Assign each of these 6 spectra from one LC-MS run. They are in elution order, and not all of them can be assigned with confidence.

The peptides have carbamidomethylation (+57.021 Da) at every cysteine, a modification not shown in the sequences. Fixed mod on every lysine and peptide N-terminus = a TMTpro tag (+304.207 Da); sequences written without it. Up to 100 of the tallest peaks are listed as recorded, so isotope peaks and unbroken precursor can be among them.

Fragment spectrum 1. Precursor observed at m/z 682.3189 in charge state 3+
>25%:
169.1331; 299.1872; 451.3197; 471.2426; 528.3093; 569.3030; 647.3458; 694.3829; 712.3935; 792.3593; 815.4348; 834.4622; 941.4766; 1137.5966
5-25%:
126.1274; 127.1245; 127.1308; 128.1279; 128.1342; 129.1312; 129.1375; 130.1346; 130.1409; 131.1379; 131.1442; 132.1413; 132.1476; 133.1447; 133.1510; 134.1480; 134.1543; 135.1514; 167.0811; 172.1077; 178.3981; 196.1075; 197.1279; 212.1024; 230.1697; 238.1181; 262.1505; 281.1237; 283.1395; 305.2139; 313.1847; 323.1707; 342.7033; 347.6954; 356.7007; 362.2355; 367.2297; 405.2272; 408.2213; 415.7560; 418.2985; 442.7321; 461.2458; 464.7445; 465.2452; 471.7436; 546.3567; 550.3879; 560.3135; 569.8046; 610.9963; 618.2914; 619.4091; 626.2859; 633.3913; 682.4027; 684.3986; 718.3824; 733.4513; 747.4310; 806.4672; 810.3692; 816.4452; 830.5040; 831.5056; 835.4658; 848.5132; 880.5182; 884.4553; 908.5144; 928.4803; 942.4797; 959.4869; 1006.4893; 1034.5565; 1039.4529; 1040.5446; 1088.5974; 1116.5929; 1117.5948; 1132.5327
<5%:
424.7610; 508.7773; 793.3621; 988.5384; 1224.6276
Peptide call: GPS(ph)PSPVGS(ph)PASVAQSR
Match confidence: 0.99
Lower-ranked matches: none in contention
Modified residues: phosphorylation on S3 and phosphorylation on S9
Theoretical neutral mass: 2043.9352 Da
Order taken from the database: P2-S3, P4-S5, P6-V7, G8-S9, A14-Q15, S16-R17
Marked peaks: y2 = 262.1505, y4 = 461.2458, y5 = 560.3135, y6 = 647.3458, y7 = 718.3824, y8 = 815.4348, y8++ = 408.2213, y10 = 1039.4529, y12++ = 618.2914, b1 = 362.2355, b3 = 626.2859, b5 = 810.3692, b7 = 1006.4893, y9-H3PO4 = 884.4553, y9-H3PO4++ = 442.7321, y10-H3PO4 = 941.4766, y10-H3PO4++ = 471.2426, y11-H3PO4 = 1040.5446, y12-H3PO4 = 1137.5966, y12-H3PO4++ = 569.3030, y13-H3PO4 = 1224.6276, b3-H3PO4 = 528.3093, b5-H3PO4 = 712.3935, b5-H2O = 792.3593, b7-H3PO4 = 908.5144, b9-H3PO4 = 1132.5327, internal PV-CO = 169.1331, internal PV = 197.1279, cleaved tag = 305.2139, reporter ion = 126.1274, reporter ion = 127.1245, reporter ion = 127.1308, reporter ion = 128.1279, reporter ion = 128.1342, reporter ion = 129.1312, reporter ion = 129.1375, reporter ion = 130.1346, reporter ion = 130.1409, reporter ion = 131.1379, reporter ion = 131.1442, reporter ion = 132.1413, reporter ion = 132.1476, reporter ion = 133.1447, reporter ion = 133.1510, reporter ion = 134.1480, reporter ion = 134.1543, reporter ion = 135.1514, y10-H3PO4++ iso1 = 471.7436, y12-H3PO4++ iso1 = 569.8046, b5-H2O iso1 = 793.3621, y8 iso1 = 816.4452, y10-H3PO4 iso1 = 942.4797

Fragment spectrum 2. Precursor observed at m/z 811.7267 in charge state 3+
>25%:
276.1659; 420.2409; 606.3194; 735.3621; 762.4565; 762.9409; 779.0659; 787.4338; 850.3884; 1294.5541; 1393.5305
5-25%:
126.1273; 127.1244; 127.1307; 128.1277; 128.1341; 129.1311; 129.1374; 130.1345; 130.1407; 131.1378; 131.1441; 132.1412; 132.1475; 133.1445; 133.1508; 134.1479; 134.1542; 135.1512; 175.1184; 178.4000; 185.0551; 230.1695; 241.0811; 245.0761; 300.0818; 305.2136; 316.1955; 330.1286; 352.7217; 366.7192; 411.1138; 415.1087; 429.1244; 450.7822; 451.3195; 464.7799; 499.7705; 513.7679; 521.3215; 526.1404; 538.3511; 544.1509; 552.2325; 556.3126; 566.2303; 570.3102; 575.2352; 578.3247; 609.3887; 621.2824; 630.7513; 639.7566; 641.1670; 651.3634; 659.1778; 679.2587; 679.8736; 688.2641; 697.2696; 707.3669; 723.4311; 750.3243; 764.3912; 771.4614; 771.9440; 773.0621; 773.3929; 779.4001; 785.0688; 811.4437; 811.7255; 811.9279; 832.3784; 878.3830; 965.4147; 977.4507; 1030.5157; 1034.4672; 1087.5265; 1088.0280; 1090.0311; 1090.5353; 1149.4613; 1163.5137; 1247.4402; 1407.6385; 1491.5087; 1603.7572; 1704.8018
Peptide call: RTS(ph)TPVIMEGVQEETDTR
Match confidence: 0.65
Lower-ranked matches: RTST(ph)PVIMEGVQEETDTR (confidence 0.20); RT(ph)STPVIMEGVQEETDTR (confidence 0.10)
Marked peaks, assuming the first: y1 = 175.1184, y2 = 276.1659, y5 = 621.2824, y6 = 750.3243, y7 = 878.3830, y8 = 977.4507, y9 = 1034.4672, y10 = 1163.5137, y11 = 1294.5541, y12 = 1407.6385, y14 = 1603.7572, y15 = 1704.8018, b6++ = 513.7679, b7++ = 570.3102, b3-H3PO4++ = 316.1955, b4-H3PO4++ = 366.7192, b6-H3PO4++ = 464.7799, b7-H3PO4++ = 521.3215, b9-H3PO4++ = 651.3634, b10-H3PO4++ = 679.8736, b16-H3PO4++ = 1030.5157, precursor-H3PO4+++ = 779.0659, precursor+++ = 811.7255, cleaved tag = 305.2136, reporter ion = 126.1273, reporter ion = 127.1244, reporter ion = 127.1307, reporter ion = 128.1277, reporter ion = 128.1341, reporter ion = 129.1311, reporter ion = 129.1374, reporter ion = 130.1345, reporter ion = 130.1407, reporter ion = 131.1378, reporter ion = 131.1441, reporter ion = 132.1412, reporter ion = 132.1475, reporter ion = 133.1445, reporter ion = 133.1508, reporter ion = 134.1479, reporter ion = 134.1542, reporter ion = 135.1512, precursor-H3PO4+++ iso1 = 779.4001

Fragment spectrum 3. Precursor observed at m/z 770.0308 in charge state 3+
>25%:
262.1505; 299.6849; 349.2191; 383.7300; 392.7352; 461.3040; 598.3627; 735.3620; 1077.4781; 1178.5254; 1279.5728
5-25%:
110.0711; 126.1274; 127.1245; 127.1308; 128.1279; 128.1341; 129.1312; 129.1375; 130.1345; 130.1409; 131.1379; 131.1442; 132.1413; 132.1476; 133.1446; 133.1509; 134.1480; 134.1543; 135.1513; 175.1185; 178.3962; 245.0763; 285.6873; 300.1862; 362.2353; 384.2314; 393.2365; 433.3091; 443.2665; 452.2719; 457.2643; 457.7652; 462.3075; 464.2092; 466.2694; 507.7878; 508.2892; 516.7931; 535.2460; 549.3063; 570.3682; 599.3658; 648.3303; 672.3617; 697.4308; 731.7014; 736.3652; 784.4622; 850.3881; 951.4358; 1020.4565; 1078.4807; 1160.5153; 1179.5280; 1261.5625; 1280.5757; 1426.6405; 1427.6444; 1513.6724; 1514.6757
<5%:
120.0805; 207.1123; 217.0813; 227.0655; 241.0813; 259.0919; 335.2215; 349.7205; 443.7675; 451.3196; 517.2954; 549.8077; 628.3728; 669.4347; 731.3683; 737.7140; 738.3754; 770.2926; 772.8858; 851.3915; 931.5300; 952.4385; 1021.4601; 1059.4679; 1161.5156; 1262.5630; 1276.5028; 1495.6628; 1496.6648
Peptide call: GVHVSFTTGS(ph)TDSLASDSR
Match confidence: 0.85
Lower-ranked matches: GVHVSFTT(ph)GSTDSLASDSR (confidence 0.05)
Modified residues: phosphorylation on S10
Theoretical neutral mass: 2307.0705 Da
Order taken from the database: T8-S10, S16-D17
Marked peaks, assuming the first: y1 = 175.1185, y2 = 262.1505, y4 = 464.2092, y5 = 535.2460, y6 = 648.3303, y7 = 735.3620, y8 = 850.3881, y9 = 951.4358, y12 = 1276.5028, b1 = 362.2353, b2 = 461.3040, b3 = 598.3627, b3++ = 299.6849, b4 = 697.4308, b4++ = 349.2191, b5 = 784.4622, b5++ = 392.7352, b6 = 931.5300, b6++ = 466.2694, b7++ = 516.7931, y10-H3PO4 = 1020.4565, y11-H3PO4 = 1077.4781, y12-H3PO4 = 1178.5254, y13-H3PO4 = 1279.5728, y14-H3PO4 = 1426.6405, y15-H3PO4 = 1513.6724, b5-H2O++ = 383.7300, b6-H2O++ = 457.2643, b7-H2O++ = 507.7878, b12-H3PO4++ = 738.3754, a2 = 433.3091, a3 = 570.3682, a4 = 669.4347, internal TD = 217.0813, immonium H = 110.0711, immonium F = 120.0805, reporter ion = 126.1274, reporter ion = 127.1245, reporter ion = 127.1308, reporter ion = 128.1279, reporter ion = 128.1341, reporter ion = 129.1312, reporter ion = 129.1375, reporter ion = 130.1345, reporter ion = 130.1409, reporter ion = 131.1379, reporter ion = 131.1442, reporter ion = 132.1413, reporter ion = 132.1476, reporter ion = 133.1446, reporter ion = 133.1509, reporter ion = 134.1480, reporter ion = 134.1543, reporter ion = 135.1513, b3++ iso1 = 300.1862, b4++ iso1 = 349.7205, b5-H2O++ iso1 = 384.2314, b5++ iso1 = 393.2365, b6-H2O++ iso1 = 457.7652, b2 iso1 = 462.3075, b7-H2O++ iso1 = 508.2892, b7++ iso1 = 517.2954, b3 iso1 = 599.3658, y7 iso1 = 736.3652, y8 iso1 = 851.3915, y9 iso1 = 952.4385, y10-H3PO4 iso1 = 1021.4601, y11-H3PO4 iso1 = 1078.4807, y12-H3PO4 iso1 = 1179.5280, y13-H3PO4 iso1 = 1280.5757, y14-H3PO4 iso1 = 1427.6444, y15-H3PO4 iso1 = 1514.6757

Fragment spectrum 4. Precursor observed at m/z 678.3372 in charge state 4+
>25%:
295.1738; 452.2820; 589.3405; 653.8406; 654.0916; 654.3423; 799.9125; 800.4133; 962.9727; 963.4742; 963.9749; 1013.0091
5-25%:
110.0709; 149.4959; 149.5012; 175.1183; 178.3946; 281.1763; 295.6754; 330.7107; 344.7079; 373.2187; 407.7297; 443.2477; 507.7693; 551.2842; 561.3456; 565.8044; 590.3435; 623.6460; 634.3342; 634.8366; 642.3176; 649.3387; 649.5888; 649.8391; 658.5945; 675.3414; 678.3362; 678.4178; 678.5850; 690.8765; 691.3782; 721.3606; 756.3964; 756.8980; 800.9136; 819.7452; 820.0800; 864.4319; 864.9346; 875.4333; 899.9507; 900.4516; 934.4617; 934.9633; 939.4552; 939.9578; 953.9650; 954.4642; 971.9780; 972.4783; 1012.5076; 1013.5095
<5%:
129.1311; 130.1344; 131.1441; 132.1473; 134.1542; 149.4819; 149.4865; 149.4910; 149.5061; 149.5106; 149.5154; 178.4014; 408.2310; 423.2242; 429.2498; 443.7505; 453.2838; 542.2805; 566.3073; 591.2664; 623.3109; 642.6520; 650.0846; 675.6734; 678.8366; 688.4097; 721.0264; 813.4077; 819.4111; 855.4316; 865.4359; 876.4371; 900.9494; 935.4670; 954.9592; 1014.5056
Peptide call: FHVGS(ph)AESMLHVRPGGYTPQR
Match confidence: 0.99
Lower-ranked matches: none in contention
Modified residues: phosphorylation on S5
Theoretical neutral mass: 2709.3171 Da
Order taken from the database: V12-R13, P14-Q20
Marked peaks: y1 = 175.1183, y8 = 875.4333, y10++ = 565.8044, y11++ = 634.3342, y11+++ = 423.2242, y12++ = 690.8765, y13++ = 756.3964, y14++ = 799.9125, y15++ = 864.4319, y16++ = 899.9507, b1 = 452.2820, b2 = 589.3405, b2++ = 295.1738, b3 = 688.4097, b3++ = 344.7079, b4++ = 373.2187, y15-H2O++ = 855.4316, y17-H3PO4++ = 934.4617, y18-H3PO4++ = 962.9727, y19-H3PO4++ = 1012.5076, b5-H3PO4++ = 407.7297, b6-H3PO4++ = 443.2477, b7-H3PO4++ = 507.7693, b8-H3PO4++ = 551.2842, b8-H2O++ = 591.2664, a2 = 561.3456, precursor-H3PO4++++ = 653.8406, precursor++++ = 678.3362, immonium H = 110.0709, reporter ion = 129.1311, reporter ion = 130.1344, reporter ion = 131.1441, reporter ion = 132.1473, reporter ion = 134.1542, b2++ iso1 = 295.6754, b5-H3PO4++ iso1 = 408.2310, b6-H3PO4++ iso1 = 443.7505, b1 iso1 = 453.2838, y10++ iso1 = 566.3073, b2 iso1 = 590.3435, y11++ iso1 = 634.8366, precursor-H3PO4++++ iso1 = 654.0916, precursor-H3PO4++++ iso2 = 654.3423, precursor++++ iso1 = 678.5850, precursor++++ iso2 = 678.8366, y12++ iso1 = 691.3782, y13++ iso1 = 756.8980, y14++ iso1 = 800.4133, y14++ iso2 = 800.9136, y15++ iso1 = 864.9346, y15++ iso2 = 865.4359, y8 iso1 = 876.4371, y16++ iso1 = 900.4516, y16++ iso2 = 900.9494, y17-H3PO4++ iso1 = 934.9633, y17-H3PO4++ iso2 = 935.4670, y18-H3PO4++ iso1 = 963.4742, y18-H3PO4++ iso2 = 963.9749, y19-H3PO4++ iso1 = 1013.0091, y19-H3PO4++ iso2 = 1013.5095

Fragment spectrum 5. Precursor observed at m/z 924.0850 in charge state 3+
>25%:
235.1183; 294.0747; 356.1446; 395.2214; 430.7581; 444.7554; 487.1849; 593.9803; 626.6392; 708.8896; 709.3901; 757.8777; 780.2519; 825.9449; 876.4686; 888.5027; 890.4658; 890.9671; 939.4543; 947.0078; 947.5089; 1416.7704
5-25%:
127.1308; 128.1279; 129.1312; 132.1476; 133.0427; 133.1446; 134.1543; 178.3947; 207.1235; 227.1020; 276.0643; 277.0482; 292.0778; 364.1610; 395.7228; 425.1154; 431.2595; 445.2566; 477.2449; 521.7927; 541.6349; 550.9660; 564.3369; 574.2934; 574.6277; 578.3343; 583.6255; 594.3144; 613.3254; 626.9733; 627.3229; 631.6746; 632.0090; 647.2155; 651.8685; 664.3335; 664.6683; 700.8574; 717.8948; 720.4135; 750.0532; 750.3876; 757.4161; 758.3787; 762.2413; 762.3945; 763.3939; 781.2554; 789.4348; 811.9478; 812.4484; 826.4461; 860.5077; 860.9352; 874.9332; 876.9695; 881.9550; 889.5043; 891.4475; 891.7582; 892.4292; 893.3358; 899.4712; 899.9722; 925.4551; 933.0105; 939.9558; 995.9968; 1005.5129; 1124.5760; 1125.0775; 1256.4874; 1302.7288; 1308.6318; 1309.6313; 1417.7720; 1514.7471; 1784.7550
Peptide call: RQMS(ph)VPGIFNPHEIPEEMCD
Match confidence: 0.99
Lower-ranked matches: none in contention
Modified residues: phosphorylation on S4
Theoretical neutral mass: 2769.2286 Da
Order taken from the database: R1-M3, S4-V5, P6-I8, P11-H12, P15-E17, C19-D20
Marked peaks: y2 = 294.0747, y3 = 425.1154, y6 = 780.2519, y7 = 893.3358, y10 = 1256.4874, y15 = 1784.7550, b3 = 720.4135, b8++ = 627.3229, b9++ = 700.8574, b10 = 1514.7471, b10++ = 757.8777, b12++ = 874.9332, b13++ = 939.4543, b14++ = 995.9968, y2-H2O = 276.0643, y6-H2O = 762.2413, b4-H3PO4 = 789.4348, b4-H3PO4++ = 395.2214, b5-H3PO4 = 888.5027, b5-H3PO4++ = 444.7554, b7-H3PO4++ = 521.7927, b8-H3PO4++ = 578.3343, b9-H3PO4 = 1302.7288, b9-H3PO4++ = 651.8685, b10-H3PO4 = 1416.7704, b10-H3PO4++ = 708.8896, b11-H3PO4++ = 757.4161, b12-H3PO4++ = 825.9449, b13-H3PO4++ = 890.4658, b14-H3PO4++ = 947.0078, b17-H3PO4++ = 1124.5760, internal PH-CO = 207.1235, internal PE = 227.1020, internal PH = 235.1183, internal MC = 292.0778, internal PEE = 356.1446, internal PHE = 364.1610, internal PHEI = 477.2449, internal PEEM = 487.1849, internal PHEIP = 574.2934, internal PEEMC = 647.2155, immonium C(cam) = 133.0427, reporter ion = 127.1308, reporter ion = 128.1279, reporter ion = 129.1312, reporter ion = 132.1476, reporter ion = 133.1446, reporter ion = 134.1543, b4-H3PO4++ iso1 = 395.7228, b5-H3PO4++ iso1 = 445.2566, b10-H3PO4++ iso1 = 709.3901, b10++ iso1 = 758.3787, y6 iso1 = 781.2554, b12-H3PO4++ iso1 = 826.4461, b5-H3PO4 iso1 = 889.5043, b13-H3PO4++ iso1 = 890.9671, b13++ iso1 = 939.9558, b14-H3PO4++ iso1 = 947.5089, b17-H3PO4++ iso1 = 1125.0775, b10-H3PO4 iso1 = 1417.7720

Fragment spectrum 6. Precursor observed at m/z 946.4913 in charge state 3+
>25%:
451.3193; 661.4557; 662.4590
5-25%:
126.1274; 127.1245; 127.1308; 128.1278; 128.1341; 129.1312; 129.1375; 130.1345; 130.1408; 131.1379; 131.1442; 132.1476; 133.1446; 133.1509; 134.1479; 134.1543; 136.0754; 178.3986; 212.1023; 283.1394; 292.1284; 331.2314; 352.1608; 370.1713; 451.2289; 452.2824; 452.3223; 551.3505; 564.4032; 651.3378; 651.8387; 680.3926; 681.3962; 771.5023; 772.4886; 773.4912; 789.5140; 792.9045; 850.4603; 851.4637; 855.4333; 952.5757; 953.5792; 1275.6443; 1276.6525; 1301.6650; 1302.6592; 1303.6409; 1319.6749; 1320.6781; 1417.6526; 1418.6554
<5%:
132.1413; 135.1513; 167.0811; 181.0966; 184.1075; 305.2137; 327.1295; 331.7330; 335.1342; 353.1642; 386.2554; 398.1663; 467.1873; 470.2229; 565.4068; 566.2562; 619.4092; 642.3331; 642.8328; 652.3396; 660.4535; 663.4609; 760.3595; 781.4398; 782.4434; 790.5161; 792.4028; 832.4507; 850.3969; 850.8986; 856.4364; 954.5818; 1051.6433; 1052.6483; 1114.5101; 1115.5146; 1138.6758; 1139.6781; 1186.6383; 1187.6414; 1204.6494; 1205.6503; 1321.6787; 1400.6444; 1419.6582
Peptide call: FVETS(ph)PSGLDPNASVYQPLK
Match confidence: 0.95
Lower-ranked matches: none in contention
Modified residues: phosphorylation on S5
Theoretical neutral mass: 2836.4545 Da
Order taken from the database: S5-D10, P11-A13
Marked peaks: y1 = 451.3193, y2 = 564.4032, y3 = 661.4557, y3++ = 331.2314, y4 = 789.5140, y5 = 952.5757, y6 = 1051.6433, y7 = 1138.6758, b1 = 452.2824, b2 = 551.3505, b3 = 680.3926, b4 = 781.4398, b10 = 1417.6526, y4-H2O = 771.5023, y4-NH3 = 772.4886, b5-H3PO4 = 850.4603, b7-H2O = 1114.5101, b9-H3PO4 = 1204.6494, b10-H3PO4 = 1319.6749, internal PN-CO = 184.1075, internal PN = 212.1023, internal PNA = 283.1394, internal YQ = 292.1284, internal DPN = 327.1295, internal PNAS = 370.1713, internal DPNA = 398.1663, internal PSGLD = 470.2229, immonium Y = 136.0754, cleaved tag = 305.2137, reporter ion = 126.1274, reporter ion = 127.1245, reporter ion = 127.1308, reporter ion = 128.1278, reporter ion = 128.1341, reporter ion = 129.1312, reporter ion = 129.1375, reporter ion = 130.1345, reporter ion = 130.1408, reporter ion = 131.1379, reporter ion = 131.1442, reporter ion = 132.1413, reporter ion = 132.1476, reporter ion = 133.1446, reporter ion = 133.1509, reporter ion = 134.1479, reporter ion = 134.1543, reporter ion = 135.1513, y3++ iso1 = 331.7330, y1 iso1 = 452.3223, y2 iso1 = 565.4068, y3 iso1 = 662.4590, y3 iso2 = 663.4609, b3 iso1 = 681.3962, y4-NH3 iso1 = 773.4912, b4 iso1 = 782.4434, y4 iso1 = 790.5161, b5-H3PO4 iso1 = 851.4637, y5 iso1 = 953.5792, y5 iso2 = 954.5818, y6 iso1 = 1052.6483, b7-H2O iso1 = 1115.5146, y7 iso1 = 1139.6781, b9-H3PO4 iso1 = 1205.6503, b10-H3PO4 iso1 = 1320.6781, b10-H3PO4 iso2 = 1321.6787, b10 iso1 = 1418.6554, b10 iso2 = 1419.6582

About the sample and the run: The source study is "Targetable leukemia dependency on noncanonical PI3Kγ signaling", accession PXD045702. The sample analysed here came from Homo sapiens. Urea lysis, reduction/alkylation, LysC/trypsin digestion, TMTpro-18plex labelling, Fe-NTA phosphopeptide enrichment (mini-phos), StageTip desalting; nanoLC on Accucore C18 column, Orbitrap Fusion Lumos with FAIMSpro, high-resolution MS2. Recorded for this sample: extract: phosphopeptide enrichment (Fe-NTA). Proteolytic enzyme: trypsin. Note that the data were acquired on Orbitrap Fusion Lumos with HCD fragmentation.